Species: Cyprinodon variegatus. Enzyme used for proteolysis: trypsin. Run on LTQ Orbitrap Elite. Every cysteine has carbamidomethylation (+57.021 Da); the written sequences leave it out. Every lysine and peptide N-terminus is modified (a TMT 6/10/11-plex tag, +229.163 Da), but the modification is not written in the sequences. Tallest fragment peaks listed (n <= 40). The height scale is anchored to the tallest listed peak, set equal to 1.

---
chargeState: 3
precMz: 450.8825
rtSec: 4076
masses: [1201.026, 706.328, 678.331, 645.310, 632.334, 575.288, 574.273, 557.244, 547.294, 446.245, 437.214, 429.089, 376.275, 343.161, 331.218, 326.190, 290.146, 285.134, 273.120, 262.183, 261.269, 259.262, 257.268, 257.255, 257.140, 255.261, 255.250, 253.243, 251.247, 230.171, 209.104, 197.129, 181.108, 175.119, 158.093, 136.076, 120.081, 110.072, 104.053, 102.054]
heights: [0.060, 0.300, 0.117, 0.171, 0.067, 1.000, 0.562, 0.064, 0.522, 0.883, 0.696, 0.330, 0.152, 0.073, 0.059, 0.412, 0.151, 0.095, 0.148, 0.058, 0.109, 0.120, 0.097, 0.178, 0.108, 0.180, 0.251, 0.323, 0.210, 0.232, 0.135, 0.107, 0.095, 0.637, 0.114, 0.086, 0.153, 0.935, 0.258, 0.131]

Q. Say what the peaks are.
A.
- 175.119: y1 +R
- 290.146: y2 +D
- 437.214: y3 +F
- 574.273: y4 +H
- 645.310: y5 +A
- 331.218: b1 +T
- 446.245: b2 +D
- 575.288: b3 +E
- 706.328: b4 +M
- 158.093: y1-NH3
- 273.120: y2-NH3
- 557.244: y4-NH3
- 547.294: a3
- 678.331: a4
- 181.108: AH-CO internal
- 209.104: AH internal
- 257.140: HF-CO internal
- 285.134: HF internal
- 102.054: imm. E
- 104.053: imm. M
- 110.072: imm. H
- 120.081: imm. F
- 230.171: tag ion

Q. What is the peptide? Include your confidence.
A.
1) TDEMAHFDR [almost certain, 99%]